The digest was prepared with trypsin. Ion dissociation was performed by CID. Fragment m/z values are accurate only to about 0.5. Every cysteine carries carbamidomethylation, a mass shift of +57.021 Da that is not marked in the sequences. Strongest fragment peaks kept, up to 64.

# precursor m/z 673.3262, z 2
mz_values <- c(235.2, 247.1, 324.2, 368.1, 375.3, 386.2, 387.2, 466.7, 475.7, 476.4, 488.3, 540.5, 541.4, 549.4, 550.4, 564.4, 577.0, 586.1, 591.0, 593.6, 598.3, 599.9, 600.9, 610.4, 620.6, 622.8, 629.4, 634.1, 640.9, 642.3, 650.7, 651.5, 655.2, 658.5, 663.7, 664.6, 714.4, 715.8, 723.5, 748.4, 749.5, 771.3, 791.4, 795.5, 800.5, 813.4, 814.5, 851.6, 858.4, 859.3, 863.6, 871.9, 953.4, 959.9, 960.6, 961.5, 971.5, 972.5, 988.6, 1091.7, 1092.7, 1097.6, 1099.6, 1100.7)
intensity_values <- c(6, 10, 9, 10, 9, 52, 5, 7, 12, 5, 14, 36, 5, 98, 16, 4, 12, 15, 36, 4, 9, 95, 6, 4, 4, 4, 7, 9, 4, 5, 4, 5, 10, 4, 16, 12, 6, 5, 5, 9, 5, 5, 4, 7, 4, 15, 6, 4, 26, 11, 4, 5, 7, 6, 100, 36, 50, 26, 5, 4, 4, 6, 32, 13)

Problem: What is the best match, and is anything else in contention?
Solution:
#1 TFHPDMEIKVE - 99%

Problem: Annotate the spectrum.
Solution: 960.6 y8, 549.4 y9++, 599.9 b10++, 386.2 b3, 971.5 b8, 961.5 y8 isotope, 540.5 y9-H2O++, 1099.6 b9, 972.5 b8 isotope, 858.4 b7, 488.3 y4, 1100.7 b9 isotope, 859.3 b7 isotope, 368.1 b3-H2O, 247.1 y2, 375.3 y3, 598.3 b5, 748.4 y6, 953.4 b8-H2O, 1097.6 y9, 387.2 b3 isotope, 749.5 y6 isotope, 863.6 y7